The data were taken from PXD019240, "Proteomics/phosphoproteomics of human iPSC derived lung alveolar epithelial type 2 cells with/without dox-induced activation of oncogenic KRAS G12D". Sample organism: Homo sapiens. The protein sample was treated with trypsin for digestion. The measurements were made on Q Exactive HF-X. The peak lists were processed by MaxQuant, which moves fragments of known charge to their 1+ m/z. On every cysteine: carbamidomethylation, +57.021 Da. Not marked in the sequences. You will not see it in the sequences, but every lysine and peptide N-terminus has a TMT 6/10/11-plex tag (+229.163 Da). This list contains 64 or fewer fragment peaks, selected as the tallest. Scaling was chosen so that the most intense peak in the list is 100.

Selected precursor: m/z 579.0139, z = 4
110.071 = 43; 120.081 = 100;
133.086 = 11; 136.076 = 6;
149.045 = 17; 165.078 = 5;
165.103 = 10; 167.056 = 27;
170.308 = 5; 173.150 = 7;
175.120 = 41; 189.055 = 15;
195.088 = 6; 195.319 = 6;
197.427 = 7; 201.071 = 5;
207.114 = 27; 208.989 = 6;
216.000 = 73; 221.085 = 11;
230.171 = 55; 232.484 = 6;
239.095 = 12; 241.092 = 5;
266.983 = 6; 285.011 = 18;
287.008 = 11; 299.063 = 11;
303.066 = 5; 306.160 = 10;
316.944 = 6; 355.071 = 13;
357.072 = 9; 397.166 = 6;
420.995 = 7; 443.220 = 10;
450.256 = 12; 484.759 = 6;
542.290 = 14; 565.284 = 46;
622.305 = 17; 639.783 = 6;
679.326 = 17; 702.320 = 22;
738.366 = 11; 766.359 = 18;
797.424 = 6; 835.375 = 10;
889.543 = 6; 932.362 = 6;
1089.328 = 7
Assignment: YGDGGSSFQSTTGHCVHMR
ID confidence: high
Modifications: only the fixed ones; Formula: C93[13C]4H146N29[15N]O32S2; Calculated monoisotopic mass: 2312.0265 Da; Intensity explained: 54%; Bonds covered: 10 of 18; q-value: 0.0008; Precursor neutral mass: 2312.026 Da; Residues whose order the peaks leave open: Y1-G2, S7-H14
Peak assignments:
mz,ion
175.12,y1
306.16,y2
443.22,y3
542.29,y4
702.32,y5
450.26,b2
565.28,b3
622.31,b4
679.33,b5
766.36,b6
835.38,b7-H2O
738.37,a6
195.09,int GH
397.17,int HCV
110.07,imm H
120.08,imm F
136.08,imm Y
230.17,tag ion